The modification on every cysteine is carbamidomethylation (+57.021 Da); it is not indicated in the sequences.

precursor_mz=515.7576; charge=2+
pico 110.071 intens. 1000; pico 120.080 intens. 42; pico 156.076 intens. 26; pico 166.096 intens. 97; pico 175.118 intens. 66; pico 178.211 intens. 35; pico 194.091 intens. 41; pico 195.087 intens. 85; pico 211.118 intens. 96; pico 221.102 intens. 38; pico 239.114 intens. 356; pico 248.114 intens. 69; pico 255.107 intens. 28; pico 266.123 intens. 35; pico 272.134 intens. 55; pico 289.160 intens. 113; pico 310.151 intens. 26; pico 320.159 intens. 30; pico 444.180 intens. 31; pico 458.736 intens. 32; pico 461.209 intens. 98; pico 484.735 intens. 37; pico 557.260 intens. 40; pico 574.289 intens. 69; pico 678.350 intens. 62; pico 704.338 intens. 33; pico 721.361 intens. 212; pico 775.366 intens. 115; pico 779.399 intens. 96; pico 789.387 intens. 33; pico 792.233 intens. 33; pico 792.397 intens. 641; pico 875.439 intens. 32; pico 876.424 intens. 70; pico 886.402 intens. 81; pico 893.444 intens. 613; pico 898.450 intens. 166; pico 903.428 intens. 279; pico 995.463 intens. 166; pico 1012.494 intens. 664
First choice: HTAFIGDRN
Confidence in the match: 99%
Elemental formula: C44H67N15O14
Monoisotopic mass: 1029.4992 Da
Precursor mass error: +1.4 ppm
Intensity explained: 66%
Bond coverage: 7 of 8
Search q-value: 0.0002
Order not shown by the fragments: G6-D7
Peak assignments:
- 110.071: imm H
- 792.397: y_7
- 893.444: y_8
- 239.114: b_2
- 721.361: y_6
- 898.450: b_8
- 775.366: y_7-NH3
- 289.160: y_2
- 461.209: y_4
- 211.118: a_2
- 876.424: y_8-NH3
- 574.289: y_5
- 272.134: y_2-NH3
- 120.080: imm F
- 221.102: b_2-H2O
- 704.338: y_6-NH3
- 875.439: y_8-H2O
- 444.180: y_4-NH3
- 320.159: TAF internal
- 310.151: b_3

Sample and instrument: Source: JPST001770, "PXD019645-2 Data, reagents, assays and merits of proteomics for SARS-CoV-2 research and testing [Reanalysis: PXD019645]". Proteins were subjected to digestion with trypsin. Instrument for these spectra: Orbitrap Fusion Lumos.